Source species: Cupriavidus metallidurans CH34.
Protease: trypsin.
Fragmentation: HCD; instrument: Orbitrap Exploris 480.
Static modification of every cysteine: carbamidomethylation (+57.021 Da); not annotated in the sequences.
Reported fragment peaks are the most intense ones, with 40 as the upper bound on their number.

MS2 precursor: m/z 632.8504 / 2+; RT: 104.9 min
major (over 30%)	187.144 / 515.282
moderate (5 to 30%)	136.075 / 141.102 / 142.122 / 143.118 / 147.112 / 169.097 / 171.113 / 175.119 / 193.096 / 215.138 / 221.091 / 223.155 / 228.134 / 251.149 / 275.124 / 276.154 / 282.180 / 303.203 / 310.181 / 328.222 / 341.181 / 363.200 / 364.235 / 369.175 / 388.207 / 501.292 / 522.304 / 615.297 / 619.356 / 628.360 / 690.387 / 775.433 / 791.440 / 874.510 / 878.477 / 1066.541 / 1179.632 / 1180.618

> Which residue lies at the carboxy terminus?
Lysine, written K.

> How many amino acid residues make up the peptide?
12 amino acid residues.

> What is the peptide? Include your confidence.
GLGYVFIPDGVK
Conf.: 99%

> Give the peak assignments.
- immonium Y, 136.075
- a2, 143.118
- y1, 147.112
- b2, 171.113
- b3, 228.134
- y3, 303.203
- int(PDGV), 369.175
- y5, 515.282
- y6, 628.360
- y7, 775.433
- y8, 874.510

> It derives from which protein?
Two-component transcriptional regulator, winged helix family (ompR, Q1LM00), residues 229 to 240.